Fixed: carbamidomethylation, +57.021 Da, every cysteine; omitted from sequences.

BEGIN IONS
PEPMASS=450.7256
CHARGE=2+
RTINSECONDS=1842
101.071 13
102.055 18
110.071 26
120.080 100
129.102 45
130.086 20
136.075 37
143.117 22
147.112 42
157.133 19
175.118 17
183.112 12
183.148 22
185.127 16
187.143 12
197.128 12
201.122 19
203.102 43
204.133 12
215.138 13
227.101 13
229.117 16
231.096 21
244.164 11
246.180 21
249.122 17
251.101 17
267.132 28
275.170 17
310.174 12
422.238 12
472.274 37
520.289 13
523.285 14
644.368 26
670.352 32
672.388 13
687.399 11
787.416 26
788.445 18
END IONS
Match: TEFTFAGK
ID confidence: almost certain
Modifications: none
Share of listed intensity explained: 42%
Bonds covered: 6 of 7
Termini: one end was not made by the enzyme
Peak identities: 102.055 (immonium E) | 120.080 (immonium F) | 129.102 (y1-H2O) | 130.086 (y1-NH3) | 147.112 (y1) | 203.102 (a2) | 204.133 (y2) | 231.096 (b2) | 275.170 (y3) | 422.238 (y4) | 523.285 (y5) | 670.352 (y6)

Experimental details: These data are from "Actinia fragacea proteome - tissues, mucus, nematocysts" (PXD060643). Biological source: Actinia fragacea. Sample details: extract: SDT buffer protein extract, trypsin digest. Enzymatic digestion was performed using trypsin. Instrument: Q Exactive HF; fragmentation: HCD.